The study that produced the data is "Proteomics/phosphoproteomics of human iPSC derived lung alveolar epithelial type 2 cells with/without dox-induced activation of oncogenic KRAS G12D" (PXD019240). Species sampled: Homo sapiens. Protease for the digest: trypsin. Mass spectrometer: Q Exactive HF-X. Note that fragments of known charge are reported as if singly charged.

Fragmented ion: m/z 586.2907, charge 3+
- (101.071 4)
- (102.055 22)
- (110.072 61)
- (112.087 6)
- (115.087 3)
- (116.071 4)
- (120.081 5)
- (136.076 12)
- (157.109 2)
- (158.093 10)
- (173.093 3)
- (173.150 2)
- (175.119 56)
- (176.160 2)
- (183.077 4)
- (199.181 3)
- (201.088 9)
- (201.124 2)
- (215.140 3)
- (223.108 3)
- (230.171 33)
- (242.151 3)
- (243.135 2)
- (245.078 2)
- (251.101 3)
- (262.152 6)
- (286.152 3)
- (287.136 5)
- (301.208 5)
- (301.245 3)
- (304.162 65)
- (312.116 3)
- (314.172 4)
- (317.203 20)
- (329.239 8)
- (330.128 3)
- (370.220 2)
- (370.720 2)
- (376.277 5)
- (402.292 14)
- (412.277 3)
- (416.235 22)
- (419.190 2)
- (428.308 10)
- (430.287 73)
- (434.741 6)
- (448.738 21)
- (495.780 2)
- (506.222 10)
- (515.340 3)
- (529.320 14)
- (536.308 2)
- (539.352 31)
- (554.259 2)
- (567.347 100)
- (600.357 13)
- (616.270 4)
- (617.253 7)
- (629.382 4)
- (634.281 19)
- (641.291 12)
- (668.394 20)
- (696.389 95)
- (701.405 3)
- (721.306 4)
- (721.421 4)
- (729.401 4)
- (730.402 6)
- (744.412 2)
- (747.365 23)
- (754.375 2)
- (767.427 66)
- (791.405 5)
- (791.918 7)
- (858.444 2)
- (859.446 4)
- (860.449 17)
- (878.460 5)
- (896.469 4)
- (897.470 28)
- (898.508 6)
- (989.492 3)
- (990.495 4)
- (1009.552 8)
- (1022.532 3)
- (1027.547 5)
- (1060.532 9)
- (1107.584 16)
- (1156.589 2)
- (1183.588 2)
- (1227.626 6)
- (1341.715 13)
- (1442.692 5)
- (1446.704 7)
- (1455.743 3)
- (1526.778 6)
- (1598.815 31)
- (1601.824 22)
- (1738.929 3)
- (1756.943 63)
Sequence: (+229.16)-VVSNDDGSISYESR, probability 0.90
Modified residues: a TMT 6/10/11-plex tag on the N-terminus; Chemical formula: C70[13C]4H118N19[15N]O29; Monoisotopic mass: 1755.8478 Da; Precursor error: +1.4 ppm; Matched intensity: 15%; Bonds covered: 11 of 13; From protein: Protein strawberry notch homolog 1 (SBNO1, A3KN83); Taxon: Homo sapiens; Precursor neutral mass: 1755.850 Da
Marked peaks: y1 at 175.119, cleaved tag at 230.171, imm(E) at 102.055, y5 at 641.291, imm(Y) at 136.076, y1-NH3 at 158.093, b2 at 428.308, b1 at 329.239, imm(R-NH3) at 112.087, y2 at 262.152, b6 at 859.446, b4 at 629.382, a1 at 301.245, b3 at 515.340, y1-H2O at 157.109, y4 at 554.259, y6 at 754.375, b5 at 744.412